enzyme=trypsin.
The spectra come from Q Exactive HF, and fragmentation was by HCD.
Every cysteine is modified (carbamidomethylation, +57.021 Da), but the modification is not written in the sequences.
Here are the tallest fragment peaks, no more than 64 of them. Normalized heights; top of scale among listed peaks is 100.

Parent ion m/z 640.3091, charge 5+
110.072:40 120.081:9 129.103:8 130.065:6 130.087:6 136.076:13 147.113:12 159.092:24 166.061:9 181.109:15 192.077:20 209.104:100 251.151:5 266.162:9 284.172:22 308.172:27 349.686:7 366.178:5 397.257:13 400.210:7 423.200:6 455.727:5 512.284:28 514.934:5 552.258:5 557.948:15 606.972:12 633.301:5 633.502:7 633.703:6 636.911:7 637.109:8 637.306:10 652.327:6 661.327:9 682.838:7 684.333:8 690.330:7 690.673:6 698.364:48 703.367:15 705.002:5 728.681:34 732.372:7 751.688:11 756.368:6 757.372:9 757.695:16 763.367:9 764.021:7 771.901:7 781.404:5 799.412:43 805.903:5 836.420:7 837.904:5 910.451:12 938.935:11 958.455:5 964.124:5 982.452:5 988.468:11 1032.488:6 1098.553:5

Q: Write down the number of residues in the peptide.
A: Peptide length = 27 residues.

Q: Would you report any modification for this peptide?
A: Yes, it carries deamidation on N4.

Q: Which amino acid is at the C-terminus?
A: Residue: lysine (K).

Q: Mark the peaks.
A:
ion	m/z
H immonium	110.072
F immonium	120.081
y1-H2O	129.103
y1-NH3	130.087
Y immonium	136.076
y1	147.113
W immonium	159.092
a2	181.109
b2	209.104
internal IH	251.151
y2-H2O	266.162
y2	284.172
b3	308.172
y5++	349.686
internal DIH	366.178
y3	397.257
y6++	400.210
b4	423.200
y7-NH3++	455.727
y4	512.284
b14+++	514.934
internal WDIH	552.258
b15+++	557.948
b16+++	606.972
b17+++	661.327
b18+++	690.330
y5	698.364
b13++	703.367
b19+++	728.681
b20+++	757.695
b14++	771.901
y6-H2O	781.404
y6	799.412
b15++	836.420
y7-NH3	910.451
y24+++	964.124

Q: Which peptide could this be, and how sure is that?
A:
  AHVN(deam)GETVVRPLMHEFYSDSQTWDIHK, probability 95%

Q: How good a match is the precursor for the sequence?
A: That is an error of +1.7 ppm, since the calculated m/z is 640.3080.

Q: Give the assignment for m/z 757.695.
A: mz=757.695; ion=b20+++; description=the first 20 residues (AHVNGETVVRPLMHEFYSDS), charge 3+

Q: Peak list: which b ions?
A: b2, b3, b4, b13, b14, b15, b16, b17, b18, b19 and b20.

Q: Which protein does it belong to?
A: Sucrase-isomaltase, intestinal (si, A0AC58HWA7), residues 693 to 719.